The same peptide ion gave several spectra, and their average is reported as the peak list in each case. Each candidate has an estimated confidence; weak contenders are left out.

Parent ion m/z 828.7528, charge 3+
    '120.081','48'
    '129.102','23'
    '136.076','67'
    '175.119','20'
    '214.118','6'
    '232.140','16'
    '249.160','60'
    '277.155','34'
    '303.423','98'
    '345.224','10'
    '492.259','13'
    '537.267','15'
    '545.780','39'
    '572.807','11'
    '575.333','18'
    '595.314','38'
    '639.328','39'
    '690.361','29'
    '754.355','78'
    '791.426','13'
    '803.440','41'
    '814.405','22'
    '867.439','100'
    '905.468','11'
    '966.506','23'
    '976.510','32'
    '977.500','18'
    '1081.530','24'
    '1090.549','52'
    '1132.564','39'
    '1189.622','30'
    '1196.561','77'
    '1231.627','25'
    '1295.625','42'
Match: LYGDKLTNANVVDDVIDFM(ox)LGR
How sure: very strong, 99%
Modified residues: oxidation on M19; Molecular formula: C109H174N28O36S; Monoisotopic mass: 2483.2366 Da; Intensity explained: 87%; Cleavages seen: 16 of 21; From protein: Glycine--tRNA ligase beta subunit (glyS, P00961); Location: 510-531; Residues the ladder does not order: L1-Y2, G3-T7
Peak annotations: imm. F (120.081); imm. Y (136.076); y1 (175.119); internal NV (214.118); y2 (232.140); a2 (249.160); b2 (277.155); y3 (345.224); y4 (492.259); b10-NH3++ (537.267); b10++ (545.780); y5-CH4SO (575.333); b11++ (595.314); y5 (639.328); y6-CH4SO (690.361); y6 (754.355); b7 (791.426); y7-CH4SO (803.440); y7 (867.439); b8 (905.468); y8 (966.506); b9 (976.510); b9 isotope (977.500); y9 (1081.530); b10 (1090.549); y10-CH4SO (1132.564); b11 (1189.622); y10 (1196.561); y11-CH4SO (1231.627); y11 (1295.625)

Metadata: Sample organism: Escherichia coli. Fragmentation by HCD.